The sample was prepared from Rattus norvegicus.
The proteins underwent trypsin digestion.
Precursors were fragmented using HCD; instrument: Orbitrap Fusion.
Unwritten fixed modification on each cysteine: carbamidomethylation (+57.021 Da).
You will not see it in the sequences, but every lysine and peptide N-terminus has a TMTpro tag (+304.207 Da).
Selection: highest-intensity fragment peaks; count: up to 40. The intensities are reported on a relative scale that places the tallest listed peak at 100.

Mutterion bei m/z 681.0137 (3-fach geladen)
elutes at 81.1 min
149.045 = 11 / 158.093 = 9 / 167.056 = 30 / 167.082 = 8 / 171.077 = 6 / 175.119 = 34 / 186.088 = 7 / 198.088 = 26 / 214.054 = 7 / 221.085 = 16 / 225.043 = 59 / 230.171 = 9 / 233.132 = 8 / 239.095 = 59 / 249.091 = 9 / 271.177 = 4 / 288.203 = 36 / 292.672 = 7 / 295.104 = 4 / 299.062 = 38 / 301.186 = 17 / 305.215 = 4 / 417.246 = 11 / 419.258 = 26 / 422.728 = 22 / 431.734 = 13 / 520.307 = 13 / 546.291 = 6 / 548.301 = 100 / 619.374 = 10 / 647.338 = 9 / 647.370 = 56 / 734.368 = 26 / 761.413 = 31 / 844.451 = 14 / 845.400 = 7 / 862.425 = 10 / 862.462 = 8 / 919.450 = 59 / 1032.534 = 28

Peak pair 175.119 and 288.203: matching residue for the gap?
The residue mass of leucine or isoleucine (L/I) is 113.084, which matches the gap of 113.084.

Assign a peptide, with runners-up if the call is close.
NEVNTM[+15.9949]LGQSTEELR
Estimated confidence: 0.99
Next best: -

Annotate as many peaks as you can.
175.119 is y1; 288.203 is y2; 417.246 is y3; 546.291 is y4; 647.338 is y5; 734.368 is y6; 862.425 is y7; 919.450 is y8; 1032.534 is y9; 419.258 is b1; 548.301 is b2; 647.370 is b3; 761.413 is b4; 862.462 is b5; 158.093 is y1-NH3; 271.177 is y2-NH3; 845.400 is y7-NH3; 844.451 is b5-H2O; 520.307 is a2; 619.374 is a3; 186.088 is int. GQ; 249.091 is int. TM[+15.9949]; 305.215 is whole tag

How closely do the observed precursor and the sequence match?
Error +3.6 ppm vs. calculated m/z 681.0112.

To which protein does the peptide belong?
Apolipoprotein E (Apoe, P02650), residues 130 to 144; it is shared, with other genes numbering 1.

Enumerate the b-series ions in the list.
b1, b2, b3, b4 and b5.

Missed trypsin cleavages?
Count: 0.